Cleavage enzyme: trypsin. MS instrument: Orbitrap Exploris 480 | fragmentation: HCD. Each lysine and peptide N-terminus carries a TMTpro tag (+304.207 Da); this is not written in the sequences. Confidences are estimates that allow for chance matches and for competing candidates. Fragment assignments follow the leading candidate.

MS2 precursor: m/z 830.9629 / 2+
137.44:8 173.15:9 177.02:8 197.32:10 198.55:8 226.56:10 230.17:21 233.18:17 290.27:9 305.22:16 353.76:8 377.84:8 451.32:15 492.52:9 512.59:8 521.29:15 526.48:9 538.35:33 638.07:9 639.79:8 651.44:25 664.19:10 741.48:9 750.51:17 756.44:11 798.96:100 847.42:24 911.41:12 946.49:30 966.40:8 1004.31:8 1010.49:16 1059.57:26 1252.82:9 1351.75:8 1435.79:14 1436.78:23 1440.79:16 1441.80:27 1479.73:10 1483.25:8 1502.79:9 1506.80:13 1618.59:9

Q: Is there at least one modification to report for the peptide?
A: Yes; oxidation on M3.

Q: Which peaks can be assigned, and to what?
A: y1 +K (451.32), y2 +S (538.35), y3 +I (651.44), y4 +V (750.51), b2 +SE (521.29), b5 +M[Oxidation]QD (911.41), b6 +V (1010.49), b5-CH4SO (847.42), b6-CH4SO (946.49), b7-CH4SO (1059.57), parent-CH4SO++ (798.96), tag ion (305.22)

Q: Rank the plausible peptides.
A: SEM[Oxidation]QDVISK, very strong, 99%

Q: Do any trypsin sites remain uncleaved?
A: No missed sites.

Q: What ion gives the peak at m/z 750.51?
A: The ion at m/z 750.51 is y4, corresponding to the last 4 residues (VISK), charge 1+.

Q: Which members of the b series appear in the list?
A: b2, b5 and b6.